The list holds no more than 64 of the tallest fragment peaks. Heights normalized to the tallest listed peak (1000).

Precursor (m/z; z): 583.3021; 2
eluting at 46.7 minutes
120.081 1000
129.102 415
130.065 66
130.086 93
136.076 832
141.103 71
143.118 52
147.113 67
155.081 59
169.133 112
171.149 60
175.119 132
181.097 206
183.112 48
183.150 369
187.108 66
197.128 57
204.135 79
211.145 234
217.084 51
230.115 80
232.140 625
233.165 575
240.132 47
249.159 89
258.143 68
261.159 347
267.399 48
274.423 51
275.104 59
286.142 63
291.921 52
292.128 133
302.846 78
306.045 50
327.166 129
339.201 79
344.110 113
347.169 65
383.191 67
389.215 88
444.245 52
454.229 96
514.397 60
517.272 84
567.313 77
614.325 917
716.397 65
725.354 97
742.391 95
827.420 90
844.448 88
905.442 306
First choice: FLYQPGLDGR
Estimated confidence: 99%
PTMs: none; Formula: C54H80N14O15; Calculated monoisotopic mass: 1164.5928 Da; Backbone bonds with an ion: 7 of 9; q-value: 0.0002; Observed mass: 1164.590 Da; Termini: one end was not made by the enzyme; Residues whose order the peaks leave open: F1-L2, G6-L7
Explained peaks: 175.119 (y1+ +R), 232.140 (y2+ +G), 347.169 (y3+ +D), 517.272 (y5+ +GL), 614.325 (y6+ +P), 742.391 (y7+ +Q), 905.442 (y8+ +Y), 261.159 (b2+ +FL), 725.354 (y7-NH3+), 233.165 (a2+), 155.081 (internal PG), 292.128 (internal YQ), 383.191 (internal PGLD), 120.081 (imm(F)), 136.076 (imm(Y))

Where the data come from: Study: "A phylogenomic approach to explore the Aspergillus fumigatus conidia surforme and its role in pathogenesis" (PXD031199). Sample details: material: conidial surface peptides (trypsin shaving); medium: potato dextrose agar. Protease for the digest: trypsin. Source instrument: Q Exactive HF.